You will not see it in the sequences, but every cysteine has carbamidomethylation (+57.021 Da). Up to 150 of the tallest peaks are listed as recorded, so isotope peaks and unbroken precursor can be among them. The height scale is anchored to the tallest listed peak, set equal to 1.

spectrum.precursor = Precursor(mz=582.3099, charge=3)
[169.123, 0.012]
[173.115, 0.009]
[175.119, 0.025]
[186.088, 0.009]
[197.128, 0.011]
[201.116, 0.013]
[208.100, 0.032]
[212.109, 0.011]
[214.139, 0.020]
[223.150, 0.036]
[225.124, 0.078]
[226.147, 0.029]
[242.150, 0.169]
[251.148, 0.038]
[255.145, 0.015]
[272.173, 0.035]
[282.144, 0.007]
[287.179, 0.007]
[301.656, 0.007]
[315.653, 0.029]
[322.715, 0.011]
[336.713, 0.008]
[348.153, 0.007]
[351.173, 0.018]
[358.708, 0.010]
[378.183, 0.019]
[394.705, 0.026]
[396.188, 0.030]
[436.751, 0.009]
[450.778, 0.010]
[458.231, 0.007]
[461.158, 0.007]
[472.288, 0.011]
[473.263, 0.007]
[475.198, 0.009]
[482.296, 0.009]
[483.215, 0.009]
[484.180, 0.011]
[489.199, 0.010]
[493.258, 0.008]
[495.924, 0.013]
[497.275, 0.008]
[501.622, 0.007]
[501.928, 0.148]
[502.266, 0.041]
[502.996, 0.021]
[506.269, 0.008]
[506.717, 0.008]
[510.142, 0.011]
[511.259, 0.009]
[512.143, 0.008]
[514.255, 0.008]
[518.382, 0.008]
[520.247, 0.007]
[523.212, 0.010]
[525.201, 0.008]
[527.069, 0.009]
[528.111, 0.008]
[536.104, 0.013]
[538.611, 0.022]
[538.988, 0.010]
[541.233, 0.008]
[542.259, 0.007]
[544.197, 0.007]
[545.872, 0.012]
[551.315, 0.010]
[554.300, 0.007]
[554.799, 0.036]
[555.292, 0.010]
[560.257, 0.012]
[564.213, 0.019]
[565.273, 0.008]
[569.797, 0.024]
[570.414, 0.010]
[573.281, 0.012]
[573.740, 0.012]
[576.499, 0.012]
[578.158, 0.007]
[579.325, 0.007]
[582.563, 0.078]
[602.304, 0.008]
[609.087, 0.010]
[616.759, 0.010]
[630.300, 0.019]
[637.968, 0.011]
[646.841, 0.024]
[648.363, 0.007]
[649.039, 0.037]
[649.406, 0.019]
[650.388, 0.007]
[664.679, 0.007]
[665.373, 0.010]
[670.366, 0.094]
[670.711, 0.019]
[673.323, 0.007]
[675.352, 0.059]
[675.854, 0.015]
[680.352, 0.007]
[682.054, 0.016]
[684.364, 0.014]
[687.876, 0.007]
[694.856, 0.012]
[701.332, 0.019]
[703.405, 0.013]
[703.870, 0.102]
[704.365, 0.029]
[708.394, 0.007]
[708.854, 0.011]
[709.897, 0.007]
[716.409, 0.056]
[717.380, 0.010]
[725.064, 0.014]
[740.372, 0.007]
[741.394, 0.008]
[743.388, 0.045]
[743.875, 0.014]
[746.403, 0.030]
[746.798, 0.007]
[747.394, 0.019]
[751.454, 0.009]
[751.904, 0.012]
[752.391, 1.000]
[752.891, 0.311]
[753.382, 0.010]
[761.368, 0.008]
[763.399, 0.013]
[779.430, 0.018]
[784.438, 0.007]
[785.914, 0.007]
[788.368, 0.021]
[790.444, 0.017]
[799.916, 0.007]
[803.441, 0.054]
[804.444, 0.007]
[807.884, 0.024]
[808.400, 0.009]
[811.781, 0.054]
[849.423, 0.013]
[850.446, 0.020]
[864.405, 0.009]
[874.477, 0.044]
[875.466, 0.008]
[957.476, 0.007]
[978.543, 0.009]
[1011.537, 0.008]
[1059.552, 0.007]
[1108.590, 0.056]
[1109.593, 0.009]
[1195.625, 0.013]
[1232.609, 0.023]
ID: LQPGGPSPHASPFSLPR (0.99)
Calculated monoisotopic mass: 1743.9057 Da
Precursor error: +1.3 ppm
Intensity explained: 60%
Cleavages seen: 13 of 16
Source protein: Myosin F (TGME49_278870, A0A125YRU2)
Location: 1463-1479
Organism: Toxoplasma gondii
Identified fragments: 175.119: y1+; 225.124: b2-NH3+; 242.150: b2+; 255.145: y2-NH3+; 272.173: y2+; 282.144: int. PSP; 358.708: y6++; 396.188: int. PGGPS; 472.288: y4+; 501.928: y15+++; 502.266: y15+++ 13C; 506.269: y9++; 554.799: y10++; 646.841: y12++; 675.352: y13++; 675.854: y13++ 13C; 694.856: y14-H2O++; 703.870: y14++; 704.365: y14++ 13C; 716.409: y6+; 743.388: y15-H2O++; 743.875: y15-NH3++; 752.391: y15++; 752.891: y15++ 13C; 803.441: y7+; 804.444: y7+ 13C; 874.477: y8+; 1011.537: y9+; 1108.590: y10+; 1109.593: y10+ 13C; 1195.625: y11+

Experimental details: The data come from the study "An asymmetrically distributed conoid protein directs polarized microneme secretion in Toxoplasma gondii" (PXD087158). organism=Toxoplasma gondii ME49. The sample: extract: streptavidin enrichment of biotinylated proteins, in-gel tryptic digest. Protease: trypsin.